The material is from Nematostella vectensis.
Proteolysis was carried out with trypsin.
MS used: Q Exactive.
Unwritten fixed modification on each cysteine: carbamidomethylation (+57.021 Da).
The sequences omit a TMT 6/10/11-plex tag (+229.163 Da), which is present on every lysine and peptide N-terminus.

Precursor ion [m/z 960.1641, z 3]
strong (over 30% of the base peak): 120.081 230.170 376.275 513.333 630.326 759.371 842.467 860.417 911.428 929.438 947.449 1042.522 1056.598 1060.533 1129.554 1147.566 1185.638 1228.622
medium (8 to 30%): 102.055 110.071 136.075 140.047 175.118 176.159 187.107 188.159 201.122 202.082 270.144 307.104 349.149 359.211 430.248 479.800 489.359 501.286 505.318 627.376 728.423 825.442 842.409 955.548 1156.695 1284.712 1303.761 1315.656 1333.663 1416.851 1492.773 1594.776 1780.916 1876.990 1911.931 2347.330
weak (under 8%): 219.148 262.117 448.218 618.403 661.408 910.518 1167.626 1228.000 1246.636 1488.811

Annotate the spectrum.
mz,ion
376.275,y1+
513.333,y2+
627.376,y3+
728.423,y4+
842.467,y5+
955.548,y6+
1056.598,y7+
1185.638,y8+
1284.712,y9+
359.211,b1+
430.248,b2+
501.286,b3+
630.326,b4+
759.371,b5+
860.417,b6+
947.449,b7+
1060.533,b8+
1147.566,b9+
1246.636,b10+
1333.663,b11+
1594.776,b13+
825.442,y5-NH3+
1167.626,y8-H2O+
842.409,b6-H2O+
929.438,b7-H2O+
1042.522,b8-H2O+
1129.554,b9-H2O+
1228.622,b10-H2O+
1315.656,b11-H2O+
187.107,internal-SV
201.122,internal-SL
202.082,internal-SN
262.117,internal-NF
349.149,internal-SNF
448.218,internal-VSNF
102.055,imm(E)
110.071,imm(H)
120.081,imm(F)
230.170,tag ion

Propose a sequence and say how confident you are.
EAAEETSLSVSNFVETLNTNHK (99%)

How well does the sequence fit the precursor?
The m/z should be 960.1660 in theory, so the error is -2.0 ppm.

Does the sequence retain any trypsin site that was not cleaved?
Zero missed sites.